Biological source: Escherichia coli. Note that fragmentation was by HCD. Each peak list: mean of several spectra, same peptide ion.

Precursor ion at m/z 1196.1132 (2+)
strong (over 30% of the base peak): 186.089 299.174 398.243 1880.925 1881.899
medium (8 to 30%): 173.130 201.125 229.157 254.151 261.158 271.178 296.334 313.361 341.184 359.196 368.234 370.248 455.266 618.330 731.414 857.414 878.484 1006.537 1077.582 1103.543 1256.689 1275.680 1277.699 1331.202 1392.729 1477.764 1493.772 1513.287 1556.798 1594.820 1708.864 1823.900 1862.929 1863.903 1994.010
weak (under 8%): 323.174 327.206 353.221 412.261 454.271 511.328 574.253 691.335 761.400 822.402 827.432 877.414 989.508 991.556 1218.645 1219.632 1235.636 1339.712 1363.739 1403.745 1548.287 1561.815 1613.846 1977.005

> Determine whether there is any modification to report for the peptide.
No, none to report.

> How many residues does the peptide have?
Its length is 22 residues.

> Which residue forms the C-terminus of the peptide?
Valine, symbol V.

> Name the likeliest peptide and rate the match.
ANIVIGDNTTDSIAQFIYSHLV (prob. 0.99)

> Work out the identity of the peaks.
m/z 173.130: int(SI-CO)
m/z 186.089: b2
m/z 201.125: int(SI)
m/z 261.158: int(FI)
m/z 271.178: a3
m/z 299.174: b3
m/z 327.206: int(NIV)
m/z 368.234: y3
m/z 370.248: a4
m/z 398.243: b4
m/z 455.266: y4
m/z 511.328: b5
m/z 618.330: y5
m/z 731.414: y6
m/z 878.484: y7
m/z 989.508: y8-NH3
m/z 1006.537: y8
m/z 1077.582: y9
m/z 1277.699: y11
m/z 1392.729: y12
m/z 1493.772: y13
m/z 1594.820: y14
m/z 1708.864: y15
m/z 1823.900: y16
m/z 1862.929: y17-H2O
m/z 1863.903: y17-NH3
m/z 1880.925: y17
m/z 1881.899: y17 isotope
m/z 1994.010: y18

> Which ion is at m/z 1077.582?
The identity of the m/z 1077.582 peak is y9: the last 9 residues (AQFIYSHLV), charge 1+.